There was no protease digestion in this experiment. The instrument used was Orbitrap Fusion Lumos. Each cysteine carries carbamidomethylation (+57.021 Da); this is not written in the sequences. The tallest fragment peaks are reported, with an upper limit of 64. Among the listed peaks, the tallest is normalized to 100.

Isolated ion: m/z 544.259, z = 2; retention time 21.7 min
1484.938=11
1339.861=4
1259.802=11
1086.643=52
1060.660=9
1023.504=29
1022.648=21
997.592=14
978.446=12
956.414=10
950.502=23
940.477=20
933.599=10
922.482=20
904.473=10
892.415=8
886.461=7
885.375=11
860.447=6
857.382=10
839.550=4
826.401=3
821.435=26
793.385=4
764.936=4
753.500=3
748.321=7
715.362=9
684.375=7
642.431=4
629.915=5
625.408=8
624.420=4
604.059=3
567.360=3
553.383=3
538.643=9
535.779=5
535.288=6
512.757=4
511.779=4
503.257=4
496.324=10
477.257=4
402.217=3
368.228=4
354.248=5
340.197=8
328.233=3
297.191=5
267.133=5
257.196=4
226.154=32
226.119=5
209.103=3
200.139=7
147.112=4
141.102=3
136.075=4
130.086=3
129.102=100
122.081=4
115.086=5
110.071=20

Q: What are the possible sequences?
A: M[+15.9949]PQTHHHAL
Confidence in the match: 99%

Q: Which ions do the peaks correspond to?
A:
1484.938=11 [n/a]
1339.861=4 [n/a]
1259.802=11 [n/a]
1086.643=52 [n/a]
1060.660=9 [n/a]
1023.504=29 [n/a]
1022.648=21 [n/a]
997.592=14 [n/a]
978.446=12 [n/a]
956.414=10 [b8]
950.502=23 [n/a]
940.477=20 [y8]
933.599=10 [n/a]
922.482=20 [n/a]
904.473=10 [n/a]
892.415=8 [b8-CH4SO]
886.461=7 [n/a]
885.375=11 [b7]
860.447=6 [n/a]
857.382=10 [a7]
839.550=4 [n/a]
826.401=3 [y7-NH3]
821.435=26 [n/a]
793.385=4 [n/a]
764.936=4 [n/a]
753.500=3 [n/a]
748.321=7 [b6]
715.362=9 [y6]
684.375=7 [n/a]
642.431=4 [n/a]
629.915=5 [n/a]
625.408=8 [n/a]
624.420=4 [n/a]
604.059=3 [n/a]
567.360=3 [n/a]
553.383=3 [n/a]
538.643=9 [n/a]
535.779=5 [n/a]
535.288=6 [n/a]
512.757=4 [n/a]
511.779=4 [n/a]
503.257=4 [n/a]
496.324=10 [n/a]
477.257=4 [y4]
402.217=3 [n/a]
368.228=4 [n/a]
354.248=5 [n/a]
340.197=8 [y3]
328.233=3 [n/a]
297.191=5 [n/a]
267.133=5 [n/a]
257.196=4 [n/a]
226.154=32 [n/a]
226.119=5 [n/a]
209.103=3 [n/a]
200.139=7 [n/a]
147.112=4 [n/a]
141.102=3 [n/a]
136.075=4 [n/a]
130.086=3 [n/a]
129.102=100 [n/a]
122.081=4 [n/a]
115.086=5 [n/a]
110.071=20 [imm. H]